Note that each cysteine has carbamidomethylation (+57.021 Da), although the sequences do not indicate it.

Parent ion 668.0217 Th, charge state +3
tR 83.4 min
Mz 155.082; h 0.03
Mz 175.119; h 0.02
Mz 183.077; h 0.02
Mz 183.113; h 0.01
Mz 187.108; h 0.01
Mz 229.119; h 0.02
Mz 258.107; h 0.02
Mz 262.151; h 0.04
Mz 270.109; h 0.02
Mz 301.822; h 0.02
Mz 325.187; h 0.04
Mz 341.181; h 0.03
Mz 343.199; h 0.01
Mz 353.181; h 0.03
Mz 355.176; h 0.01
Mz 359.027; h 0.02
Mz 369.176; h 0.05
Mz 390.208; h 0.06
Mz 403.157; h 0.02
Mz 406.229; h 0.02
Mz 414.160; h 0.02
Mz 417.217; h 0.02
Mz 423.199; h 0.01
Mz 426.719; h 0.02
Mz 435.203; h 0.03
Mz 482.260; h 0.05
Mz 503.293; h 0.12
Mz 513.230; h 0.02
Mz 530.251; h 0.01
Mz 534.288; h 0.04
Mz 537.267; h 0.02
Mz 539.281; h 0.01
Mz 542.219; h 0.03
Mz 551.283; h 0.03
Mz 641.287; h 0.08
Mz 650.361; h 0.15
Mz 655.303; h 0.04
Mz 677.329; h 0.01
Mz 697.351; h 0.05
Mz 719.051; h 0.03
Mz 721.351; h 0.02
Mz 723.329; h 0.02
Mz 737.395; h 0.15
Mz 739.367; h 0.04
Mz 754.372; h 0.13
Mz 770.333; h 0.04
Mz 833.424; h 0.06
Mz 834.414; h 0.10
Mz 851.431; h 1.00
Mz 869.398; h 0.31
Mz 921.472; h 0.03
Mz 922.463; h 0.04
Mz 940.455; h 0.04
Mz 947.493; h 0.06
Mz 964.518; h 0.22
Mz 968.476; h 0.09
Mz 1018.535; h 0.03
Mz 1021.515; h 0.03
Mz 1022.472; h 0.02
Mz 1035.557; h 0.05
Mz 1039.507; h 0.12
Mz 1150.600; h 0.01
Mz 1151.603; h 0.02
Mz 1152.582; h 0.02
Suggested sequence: EAGLPDGVLSVLPGYGATTGK
ID confidence: high, 90%
Modified residues: none
Formula: C89H144N22O30
Monoisotopic mass: 2001.0419 Da
Precursor error: +0.7 ppm
Bonds covered: 9 of 20
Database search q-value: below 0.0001
Stretches of unproven order: E1-G3, L4-V8, S10-V11, G16-A17, T18-K21
Identified fragments: y9 = 851.431 | y10 = 964.518 | y8 = 754.372 | y9-17 = 834.414 | y10-17 = 947.493 | y9-18 = 833.424 | internal-PDGVL = 482.260 | y8-17^2 = 369.176 | y7 = 697.351 | b8 = 739.367 | y6 = 534.288 | b10-18 = 921.472 | b4-18 = 353.181 | internal-PG = 155.082 | b8-18 = 721.351 | b3 = 258.107 | internal-PDG = 270.109 | y12 M+1 = 1151.603 | y9-18^2 = 417.217 | y4 = 406.229 | b2-18 = 183.077 | y2-17 = 187.108 | y12 = 1150.600
Likely interfering peptide: VPSNDQIDVALNSFLQSR [z=3] - y1 = 175.119 | y2 = 262.151 | y3 = 390.208 | y4 = 503.293 | b5 = 513.230 | b6 = 641.287 | y5 = 650.361 | y6 = 737.395 | b8 = 869.398 | y9 = 1035.557 | b10 = 1039.507 | b11 = 1152.582

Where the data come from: Taxon: Sordaria macrospora. Experimental condition: strain: R19027 (wild type); genotype: wild type; genome: PRJNA391581; material: mycelium; time: 7 days; medium: BMM liquid medium; method: trypsin digestion, pH 8. Proteins were proteolysed with trypsin.